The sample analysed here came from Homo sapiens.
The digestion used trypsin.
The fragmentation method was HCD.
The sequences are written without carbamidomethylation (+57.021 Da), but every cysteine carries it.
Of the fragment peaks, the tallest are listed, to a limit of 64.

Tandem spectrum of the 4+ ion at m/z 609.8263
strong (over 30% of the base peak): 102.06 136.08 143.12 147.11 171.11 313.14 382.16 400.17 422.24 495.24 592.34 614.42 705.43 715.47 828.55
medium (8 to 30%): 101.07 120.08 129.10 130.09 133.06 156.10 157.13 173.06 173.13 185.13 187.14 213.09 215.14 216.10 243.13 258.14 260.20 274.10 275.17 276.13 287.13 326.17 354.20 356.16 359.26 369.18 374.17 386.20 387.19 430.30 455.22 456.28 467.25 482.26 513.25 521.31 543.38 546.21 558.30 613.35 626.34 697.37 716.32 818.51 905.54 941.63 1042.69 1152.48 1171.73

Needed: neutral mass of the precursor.
M = (m/z − 1.00728) × 4 = 2435.276 Da.

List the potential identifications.
AVSGASAGDYSDAIETLLTAIAVIK (0.99)

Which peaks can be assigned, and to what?
102.06 → imm E
129.10 → y1-H2O
130.09 → y1-NH3
136.08 → imm Y
143.12 → a2
147.11 → y1
157.13 → int AI-CO
171.11 → b2
173.06 → int GD
185.13 → int AI
187.14 → int TL-CO
215.14 → int TL
216.10 → int SGA
243.13 → int IE
258.14 → b3
260.20 → y2
274.10 → int SDA
287.13 → int GASA
359.26 → y3
386.20 → b5
387.19 → int SDAI
430.30 → y4
455.22 → b6-H2O
543.38 → y5
614.42 → y6
715.47 → y7
716.32 → b9
828.55 → y8
941.63 → y9
1042.69 → y10
1152.48 → b13
1171.73 → y11

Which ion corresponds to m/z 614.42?
The peak at m/z 614.42 comes from y6, that is, the last 6 residues (AIAVIK), charge 1+.

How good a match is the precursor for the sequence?
Theory gives m/z 609.8272; the error is then -1.4 ppm.

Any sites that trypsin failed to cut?
No missed cleavages.